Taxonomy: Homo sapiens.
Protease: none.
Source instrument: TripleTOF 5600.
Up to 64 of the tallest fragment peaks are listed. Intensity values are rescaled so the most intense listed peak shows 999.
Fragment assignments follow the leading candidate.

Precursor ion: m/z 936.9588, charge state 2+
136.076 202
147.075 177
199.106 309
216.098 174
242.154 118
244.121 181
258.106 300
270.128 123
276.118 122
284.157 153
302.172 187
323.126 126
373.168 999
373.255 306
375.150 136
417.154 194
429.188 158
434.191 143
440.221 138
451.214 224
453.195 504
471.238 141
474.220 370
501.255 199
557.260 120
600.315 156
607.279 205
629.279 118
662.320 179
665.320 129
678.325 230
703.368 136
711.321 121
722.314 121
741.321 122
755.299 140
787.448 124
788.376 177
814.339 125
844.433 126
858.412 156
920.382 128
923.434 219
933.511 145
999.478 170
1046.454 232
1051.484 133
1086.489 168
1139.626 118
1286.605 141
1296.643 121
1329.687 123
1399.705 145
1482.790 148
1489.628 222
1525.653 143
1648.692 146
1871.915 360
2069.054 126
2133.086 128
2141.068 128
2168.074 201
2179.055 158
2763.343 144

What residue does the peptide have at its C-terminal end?
Q, glutamine.

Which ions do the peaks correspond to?
- 147.075: y(1) +Q
- 276.118: y(2) +E
- 373.168: y(3) +P
- 474.220: y(4) +T
- 787.448: y(7) +LSL
- 607.279: b(5)
- 678.325: b(6) +A
- 923.434: b(9) +ASS
- 1086.489: b(10) +Y
- 1286.605: b(12) +LS
- 1399.705: b(13) +L
- 258.106: y(2)-H2O
- 453.195: b(9)-H2O^2
- 284.157: int(SLT-H2O)
- 302.172: int(SLT)
- 451.214: int(SSYL)
- 136.076: imm. Y

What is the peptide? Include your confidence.
SNNKYAASSYLSLTPEQ - almost certain, 99%

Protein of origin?
Immunoglobulin lambda-1 light chain (P0DOX8), residues 172 to 188 (other genes whose proteins hold it: 7).

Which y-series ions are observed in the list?
y1, y2, y3, y4 and y7.